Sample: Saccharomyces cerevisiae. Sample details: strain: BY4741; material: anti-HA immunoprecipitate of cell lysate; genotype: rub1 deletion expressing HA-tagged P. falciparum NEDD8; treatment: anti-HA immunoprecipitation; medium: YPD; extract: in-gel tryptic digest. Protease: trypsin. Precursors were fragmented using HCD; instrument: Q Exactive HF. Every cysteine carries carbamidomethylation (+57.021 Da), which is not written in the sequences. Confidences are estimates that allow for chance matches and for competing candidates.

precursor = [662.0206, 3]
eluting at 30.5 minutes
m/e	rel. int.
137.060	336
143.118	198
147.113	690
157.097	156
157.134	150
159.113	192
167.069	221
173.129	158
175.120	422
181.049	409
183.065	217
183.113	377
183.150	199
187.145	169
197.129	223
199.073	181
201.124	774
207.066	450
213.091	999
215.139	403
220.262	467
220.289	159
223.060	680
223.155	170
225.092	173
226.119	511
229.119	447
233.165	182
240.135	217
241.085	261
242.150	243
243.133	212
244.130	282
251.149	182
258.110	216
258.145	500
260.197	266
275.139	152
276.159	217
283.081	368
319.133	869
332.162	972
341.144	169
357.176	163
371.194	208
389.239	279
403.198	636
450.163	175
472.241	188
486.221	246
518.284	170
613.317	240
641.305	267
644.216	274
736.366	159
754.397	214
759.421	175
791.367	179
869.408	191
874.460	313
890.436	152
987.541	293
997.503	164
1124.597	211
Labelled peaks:
y1 147.113
y2 276.159
y3 389.239
y4 518.284
y6 759.421
y7 874.460
y8 987.541
y9 1124.597
b2 229.119
b4 472.241
b8 997.503
b10^2 613.317
y2-H2O 258.145
a2 201.124
int. DIQ 357.176
int. IQE 371.194
int. DIQE 486.221
Potential peptides:
#1 LDKDLFQHIDIQELEK, probability 0.99
PTMs: none | Chemical formula: C89H142N22O29 | Monoisotopic mass: 1983.0313 Da | Precursor mass error: +4.4 ppm | Intensity explained: 27% | Bonds covered: 10 of 15 | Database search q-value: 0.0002 | Protein: Transcription elongation factor SPT6 (SPT6, P23615) | Residues: 1297-1312 | Neutral mass: 1983.040 Da | Order not shown by the fragments: L1-D2, K3-D4, L5-Q7, I11-Q12